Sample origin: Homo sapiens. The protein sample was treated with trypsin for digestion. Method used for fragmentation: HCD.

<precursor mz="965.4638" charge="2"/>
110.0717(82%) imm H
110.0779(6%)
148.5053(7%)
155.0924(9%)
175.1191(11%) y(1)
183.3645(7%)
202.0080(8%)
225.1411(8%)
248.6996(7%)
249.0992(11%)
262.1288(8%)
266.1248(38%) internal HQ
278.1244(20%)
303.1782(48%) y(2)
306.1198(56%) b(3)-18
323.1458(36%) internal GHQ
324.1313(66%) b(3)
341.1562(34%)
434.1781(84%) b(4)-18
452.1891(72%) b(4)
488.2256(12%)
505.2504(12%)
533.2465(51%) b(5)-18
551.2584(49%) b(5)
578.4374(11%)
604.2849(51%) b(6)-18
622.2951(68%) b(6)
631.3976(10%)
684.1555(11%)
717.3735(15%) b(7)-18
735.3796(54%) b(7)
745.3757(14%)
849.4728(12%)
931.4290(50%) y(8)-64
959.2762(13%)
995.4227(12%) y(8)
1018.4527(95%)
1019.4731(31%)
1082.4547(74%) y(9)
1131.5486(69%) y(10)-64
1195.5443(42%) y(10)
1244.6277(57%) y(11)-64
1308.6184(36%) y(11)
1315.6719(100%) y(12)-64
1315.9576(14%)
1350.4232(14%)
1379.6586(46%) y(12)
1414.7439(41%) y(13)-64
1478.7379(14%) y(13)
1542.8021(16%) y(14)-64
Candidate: EGHQVALLSGEMM[+15.9949]VEQR
Conf.: about even
Also possible: EGHQVALLSGEM[+15.9949]MVEQR (about even)
The peaks do not settle the modification site.
Observed mass: 1928.913 Da